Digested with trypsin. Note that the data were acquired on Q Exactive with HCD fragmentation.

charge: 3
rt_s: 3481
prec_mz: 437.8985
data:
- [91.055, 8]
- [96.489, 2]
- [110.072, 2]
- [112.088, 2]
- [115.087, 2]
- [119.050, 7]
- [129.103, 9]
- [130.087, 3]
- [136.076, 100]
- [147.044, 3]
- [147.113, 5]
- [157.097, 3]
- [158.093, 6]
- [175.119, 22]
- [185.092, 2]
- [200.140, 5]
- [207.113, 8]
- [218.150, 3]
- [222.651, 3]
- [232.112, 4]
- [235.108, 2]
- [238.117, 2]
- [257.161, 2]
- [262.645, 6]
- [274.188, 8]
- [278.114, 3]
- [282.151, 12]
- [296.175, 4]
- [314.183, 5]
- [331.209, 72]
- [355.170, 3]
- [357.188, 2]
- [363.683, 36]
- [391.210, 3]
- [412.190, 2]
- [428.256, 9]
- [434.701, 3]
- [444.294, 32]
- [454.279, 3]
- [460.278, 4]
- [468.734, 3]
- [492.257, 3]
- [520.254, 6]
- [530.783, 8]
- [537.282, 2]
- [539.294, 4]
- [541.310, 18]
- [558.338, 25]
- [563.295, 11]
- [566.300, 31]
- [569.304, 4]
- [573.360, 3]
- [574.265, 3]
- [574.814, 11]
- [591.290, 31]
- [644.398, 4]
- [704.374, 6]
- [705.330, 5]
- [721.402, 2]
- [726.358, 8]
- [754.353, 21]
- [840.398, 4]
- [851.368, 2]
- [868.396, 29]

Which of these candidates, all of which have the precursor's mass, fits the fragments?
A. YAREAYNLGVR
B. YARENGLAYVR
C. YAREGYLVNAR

Option A: YAREAYNLGVR. Count the b and y ions that match: 16 for A, 7 for B and 6 for C.

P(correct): 99%
Fragment assignments:
| m/z | ion |
|---|---|
| 175.119 | y1 |
| 274.188 | y2 |
| 331.209 | y3 |
| 444.294 | y4 |
| 222.651 | y4^2+ |
| 558.338 | y5 |
| 721.402 | y6 |
| 539.294 | y9^2+ |
| 574.814 | y10^2+ |
| 235.108 | b2 |
| 391.210 | b3 |
| 520.254 | b4 |
| 591.290 | b5 |
| 754.353 | b6 |
| 868.396 | b7 |
| 434.701 | b7^2+ |
| 158.093 | y1-17 |
| 257.161 | y2-17 |
| 314.183 | y3-17 |
| 541.310 | y5-17 |
| 704.374 | y6-17 |
| 530.783 | y9-17^2+ |
| 566.300 | y10-17^2+ |
| 574.265 | b5-17 |
| 851.368 | b7-17 |
| 207.113 | a2 |
| 492.257 | a4 |
| 563.295 | a5 |
| 726.358 | a6 |
| 840.398 | a7 |
| 129.103 | internal-GV-28 |
| 157.097 | internal-GV |
| 278.114 | internal-YN |
| 357.188 | internal-ARE |
| 112.088 | R-17 immonium |
| 136.076 | Y immonium |